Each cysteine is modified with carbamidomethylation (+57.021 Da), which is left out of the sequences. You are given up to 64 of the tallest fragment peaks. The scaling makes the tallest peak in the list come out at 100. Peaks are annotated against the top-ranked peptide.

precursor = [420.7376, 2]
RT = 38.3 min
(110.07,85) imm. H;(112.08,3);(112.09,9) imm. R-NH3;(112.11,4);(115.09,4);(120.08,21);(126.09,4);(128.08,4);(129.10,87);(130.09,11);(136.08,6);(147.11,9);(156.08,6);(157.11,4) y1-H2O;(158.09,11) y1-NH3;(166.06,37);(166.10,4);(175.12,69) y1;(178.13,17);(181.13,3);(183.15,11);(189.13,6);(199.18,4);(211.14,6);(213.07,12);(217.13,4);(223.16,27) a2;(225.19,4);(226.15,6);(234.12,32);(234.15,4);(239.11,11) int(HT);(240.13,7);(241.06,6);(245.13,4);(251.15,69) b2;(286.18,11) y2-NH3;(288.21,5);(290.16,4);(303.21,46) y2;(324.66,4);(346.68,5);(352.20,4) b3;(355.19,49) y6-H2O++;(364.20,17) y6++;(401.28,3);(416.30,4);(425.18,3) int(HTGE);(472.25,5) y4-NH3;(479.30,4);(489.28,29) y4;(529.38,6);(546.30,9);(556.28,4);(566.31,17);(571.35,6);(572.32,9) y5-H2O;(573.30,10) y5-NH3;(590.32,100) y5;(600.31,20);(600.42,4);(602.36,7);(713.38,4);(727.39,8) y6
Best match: LHTGEKR, probability 0.98
Theoretical neutral mass: 839.4613 Da; Mass error: -0.8 ppm; Share of listed intensity explained: 57%; Residues the ladder does not order: G4-E5

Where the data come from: Conditions of this sample: run type: standard. MS2 fragmentation method: HCD. Source: synthetic peptides.